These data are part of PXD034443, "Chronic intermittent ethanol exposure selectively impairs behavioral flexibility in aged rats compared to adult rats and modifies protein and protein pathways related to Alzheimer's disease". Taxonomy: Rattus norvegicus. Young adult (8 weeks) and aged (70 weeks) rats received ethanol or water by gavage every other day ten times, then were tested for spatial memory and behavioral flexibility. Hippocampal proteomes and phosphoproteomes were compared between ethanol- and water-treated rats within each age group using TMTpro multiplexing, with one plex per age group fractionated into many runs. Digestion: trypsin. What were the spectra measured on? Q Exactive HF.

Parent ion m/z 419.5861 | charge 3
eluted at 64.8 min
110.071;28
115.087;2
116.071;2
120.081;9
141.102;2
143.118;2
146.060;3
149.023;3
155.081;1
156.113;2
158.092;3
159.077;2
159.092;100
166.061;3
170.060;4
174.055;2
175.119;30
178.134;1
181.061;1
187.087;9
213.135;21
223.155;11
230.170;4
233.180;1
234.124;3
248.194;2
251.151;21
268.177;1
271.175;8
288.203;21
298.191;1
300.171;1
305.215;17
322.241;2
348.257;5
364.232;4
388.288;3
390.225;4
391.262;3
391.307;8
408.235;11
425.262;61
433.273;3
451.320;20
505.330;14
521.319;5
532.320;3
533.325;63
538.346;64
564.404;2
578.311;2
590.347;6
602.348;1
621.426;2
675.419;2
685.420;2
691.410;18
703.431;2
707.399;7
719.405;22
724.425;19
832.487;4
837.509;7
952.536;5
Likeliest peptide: [+304.2071]-DLWLHIR
P(correct): 99%
Close rivals: -
Mods: a TMTpro tag on the N-terminus
Calculated mass: 1255.7362 Da
Precursor mass error: +0.2 ppm
Cleavages seen: 6 of 6
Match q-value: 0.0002
Observed mass: 1255.736 Da
Order not fixed by the main ion series: none
Explained peaks:
y1 +R	175.119
y2 +I	288.203
y3 +H	425.262
y3++	213.135
y4 +L	538.346
y5 +W	724.425
y6 +L	837.509
b2 +[+304.2071]-DL	533.325
b3 +W	719.405
b4 +L	832.487
y1-NH3	158.092
y2-NH3	271.175
y3-NH3	408.235
y4-NH3	521.319
y5-NH3	707.399
a2	505.330
a3	691.410
internal LH-CO	223.155
internal LH	251.151
internal LW	300.171
internal LHI	364.232
H immonium	110.071
W immonium	159.092
whole tag	305.215